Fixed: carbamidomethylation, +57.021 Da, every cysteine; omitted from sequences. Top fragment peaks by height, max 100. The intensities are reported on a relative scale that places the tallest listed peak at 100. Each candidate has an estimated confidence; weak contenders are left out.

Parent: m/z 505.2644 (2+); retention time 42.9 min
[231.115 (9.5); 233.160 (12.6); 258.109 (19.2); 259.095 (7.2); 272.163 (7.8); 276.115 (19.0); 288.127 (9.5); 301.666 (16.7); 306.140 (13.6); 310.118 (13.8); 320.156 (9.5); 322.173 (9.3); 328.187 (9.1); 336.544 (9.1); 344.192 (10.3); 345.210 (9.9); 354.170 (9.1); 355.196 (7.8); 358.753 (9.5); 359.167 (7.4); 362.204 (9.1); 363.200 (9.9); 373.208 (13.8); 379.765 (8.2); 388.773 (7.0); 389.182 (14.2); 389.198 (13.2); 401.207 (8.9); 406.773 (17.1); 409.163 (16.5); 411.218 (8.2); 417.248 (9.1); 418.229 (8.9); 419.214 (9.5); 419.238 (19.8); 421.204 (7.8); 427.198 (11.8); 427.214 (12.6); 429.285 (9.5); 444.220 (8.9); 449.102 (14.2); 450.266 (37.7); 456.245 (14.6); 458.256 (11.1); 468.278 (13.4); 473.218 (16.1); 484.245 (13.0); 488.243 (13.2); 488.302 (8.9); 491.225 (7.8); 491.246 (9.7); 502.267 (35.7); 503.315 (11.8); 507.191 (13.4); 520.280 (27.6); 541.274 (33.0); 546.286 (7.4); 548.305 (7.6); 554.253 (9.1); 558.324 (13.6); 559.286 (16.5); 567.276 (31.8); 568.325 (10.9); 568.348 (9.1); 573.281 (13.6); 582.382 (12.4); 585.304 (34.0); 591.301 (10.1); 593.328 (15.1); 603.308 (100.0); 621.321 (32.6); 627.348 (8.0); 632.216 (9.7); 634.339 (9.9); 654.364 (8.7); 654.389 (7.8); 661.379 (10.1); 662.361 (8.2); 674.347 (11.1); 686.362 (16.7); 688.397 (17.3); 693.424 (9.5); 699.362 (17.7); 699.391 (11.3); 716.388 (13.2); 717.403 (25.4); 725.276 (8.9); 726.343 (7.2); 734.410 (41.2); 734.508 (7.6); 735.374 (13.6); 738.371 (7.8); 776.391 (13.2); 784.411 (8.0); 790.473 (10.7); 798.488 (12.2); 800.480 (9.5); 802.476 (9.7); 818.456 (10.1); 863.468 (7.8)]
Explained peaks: 276.12 (y2 +QE) | 389.20 (y3 +L) | 591.30 (y5 +TT) | 738.37 (y6 +F) | 272.16 (b3 +TGL) | 520.28 (b5 +FT) | 621.32 (b6 +T) | 734.41 (b7 +L) | 258.11 (y2-H2O) | 259.10 (y2-NH3) | 473.22 (y4-NH3) | 573.28 (y5-H2O) | 502.27 (b5-H2O) | 603.31 (b6-H2O) | 716.39 (b7-H2O) | 593.33 (a6)
Possible peptides:
#1 TGLFTTLQE (prob. 95%)
Molecular formula: C45H72N10O16
Theoretical neutral mass: 1008.5128 Da
Precursor error: +1.5 ppm
Bond coverage: 5 of 8
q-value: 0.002
Protein match: 3-phosphoshikimate 1-carboxyvinyltransferase (aroA, B8H6A8)
Termini: one end was not made by the enzyme

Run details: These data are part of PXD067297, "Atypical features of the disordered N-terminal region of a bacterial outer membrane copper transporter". The sample is from Caulobacter vibrioides NA1000. Sample conditions: strain: NA1000; medium: PYE. The proteins underwent trypsin digestion. Which instrument? timsTOF Pro.